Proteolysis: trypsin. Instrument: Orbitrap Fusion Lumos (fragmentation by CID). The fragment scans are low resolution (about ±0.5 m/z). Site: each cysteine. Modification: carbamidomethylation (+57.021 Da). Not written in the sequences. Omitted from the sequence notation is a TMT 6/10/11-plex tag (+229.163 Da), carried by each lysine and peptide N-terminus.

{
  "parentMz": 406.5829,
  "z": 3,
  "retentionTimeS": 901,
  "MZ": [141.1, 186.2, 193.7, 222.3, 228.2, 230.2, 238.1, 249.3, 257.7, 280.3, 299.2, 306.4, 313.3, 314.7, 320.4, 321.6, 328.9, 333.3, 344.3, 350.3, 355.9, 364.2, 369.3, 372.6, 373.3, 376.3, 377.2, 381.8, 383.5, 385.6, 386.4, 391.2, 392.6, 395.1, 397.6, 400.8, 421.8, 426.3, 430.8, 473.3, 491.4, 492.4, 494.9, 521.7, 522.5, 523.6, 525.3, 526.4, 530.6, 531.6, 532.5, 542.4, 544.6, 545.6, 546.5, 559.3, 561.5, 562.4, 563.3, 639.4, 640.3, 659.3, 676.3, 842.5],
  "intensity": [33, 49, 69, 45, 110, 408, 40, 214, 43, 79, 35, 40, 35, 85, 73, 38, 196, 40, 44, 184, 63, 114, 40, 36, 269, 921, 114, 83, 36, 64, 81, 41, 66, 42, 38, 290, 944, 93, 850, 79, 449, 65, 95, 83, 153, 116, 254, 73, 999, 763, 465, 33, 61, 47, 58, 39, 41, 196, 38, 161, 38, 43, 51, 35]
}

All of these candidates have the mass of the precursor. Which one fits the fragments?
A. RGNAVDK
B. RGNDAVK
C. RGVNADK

C

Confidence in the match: very high, 99%
What each peak is: 376.3 y(1) +K | 491.4 y(2) +D | 562.4 y(3) +A | 676.3 y(4) +N | 386.4 b(1) +R | 542.4 b(3) +GV | 328.9 b(4)(2+) +N | 364.2 b(5)(2+) +A | 842.5 b(6) +D | 421.8 b(6)(2+) | 473.3 y(2)-H2O | 426.3 b(2)-NH3 | 525.3 b(3)-NH3 | 400.8 precursor-H2O(3+) | 377.2 y(1) 13C | 492.4 y(2) 13C | 526.4 b(3)-NH3 13C | 563.3 y(3) 13C